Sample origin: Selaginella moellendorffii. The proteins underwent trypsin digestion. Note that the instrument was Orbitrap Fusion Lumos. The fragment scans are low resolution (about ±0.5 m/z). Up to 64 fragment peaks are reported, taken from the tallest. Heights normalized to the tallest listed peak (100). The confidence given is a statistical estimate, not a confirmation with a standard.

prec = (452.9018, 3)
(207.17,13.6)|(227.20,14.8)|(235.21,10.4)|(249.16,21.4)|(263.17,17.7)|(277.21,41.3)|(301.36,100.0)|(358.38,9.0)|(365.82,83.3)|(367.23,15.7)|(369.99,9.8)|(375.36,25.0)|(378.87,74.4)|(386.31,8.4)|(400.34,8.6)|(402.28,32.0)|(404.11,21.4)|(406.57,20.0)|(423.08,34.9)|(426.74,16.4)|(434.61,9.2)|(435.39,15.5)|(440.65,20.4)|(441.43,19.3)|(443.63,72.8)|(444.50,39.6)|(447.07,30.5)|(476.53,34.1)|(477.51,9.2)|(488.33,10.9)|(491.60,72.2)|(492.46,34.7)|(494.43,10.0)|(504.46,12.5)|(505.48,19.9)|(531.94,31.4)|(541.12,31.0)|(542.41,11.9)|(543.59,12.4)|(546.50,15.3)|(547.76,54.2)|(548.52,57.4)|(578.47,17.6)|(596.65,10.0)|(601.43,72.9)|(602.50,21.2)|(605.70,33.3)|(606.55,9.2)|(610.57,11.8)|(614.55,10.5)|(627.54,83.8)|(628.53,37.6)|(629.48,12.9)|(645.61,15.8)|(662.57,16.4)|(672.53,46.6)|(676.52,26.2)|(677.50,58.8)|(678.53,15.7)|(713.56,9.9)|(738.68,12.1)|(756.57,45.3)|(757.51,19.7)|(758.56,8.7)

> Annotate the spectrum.
375.36  y_3 +LSR
504.46  y_4 +E
601.43  y_5 +P
301.36  y_5++
423.08  y_7++ +KD
491.60  y_8++ +H
547.76  y_9++ +L
605.70  y_10++ +D
263.17  b_2 +FD
756.57  b_6
378.87  b_6++
235.21  a_2
447.07  precursor-H2O+++
602.50  y_5 13C
757.51  b_6 13C

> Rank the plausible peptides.
FDLHKDPELSR, very strong

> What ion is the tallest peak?
For m/z 301.36, the assignment is y_5++: the last 5 residues (PELSR), charge 2+.